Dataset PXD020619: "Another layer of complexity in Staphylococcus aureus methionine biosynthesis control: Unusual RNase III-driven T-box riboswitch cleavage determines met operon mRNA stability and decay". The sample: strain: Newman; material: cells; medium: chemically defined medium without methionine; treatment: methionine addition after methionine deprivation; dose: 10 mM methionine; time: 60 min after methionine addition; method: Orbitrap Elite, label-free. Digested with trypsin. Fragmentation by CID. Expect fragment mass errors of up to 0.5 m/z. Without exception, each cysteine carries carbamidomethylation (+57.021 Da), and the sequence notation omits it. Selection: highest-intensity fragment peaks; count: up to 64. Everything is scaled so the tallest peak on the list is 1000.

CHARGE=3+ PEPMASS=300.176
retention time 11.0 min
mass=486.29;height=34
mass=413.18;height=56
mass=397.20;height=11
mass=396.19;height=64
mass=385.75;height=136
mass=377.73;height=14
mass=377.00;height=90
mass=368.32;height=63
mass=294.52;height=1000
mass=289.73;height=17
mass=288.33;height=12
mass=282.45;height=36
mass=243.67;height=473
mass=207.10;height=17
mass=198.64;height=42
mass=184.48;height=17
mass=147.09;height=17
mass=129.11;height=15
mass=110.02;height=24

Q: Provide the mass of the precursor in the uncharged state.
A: 897.506 Da, i.e. (m/z − 1.00728) × 3.

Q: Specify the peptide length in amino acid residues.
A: 7 residues long.

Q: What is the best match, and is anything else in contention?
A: {"KFHPLEK": 0.95}

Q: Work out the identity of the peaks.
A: immonium H at 110.02; y4++ at 243.67; p-H2O+++ at 294.52; b6++ or y6-H2O++ at 377.00; y6++ at 385.75; b3-NH3 at 396.19; b3-NH3 iso1 at 397.20; b3 at 413.18; y4 at 486.29

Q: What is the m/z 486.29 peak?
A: The peak at m/z 486.29 comes from y4, that is, the last 4 residues (PLEK), charge 1+.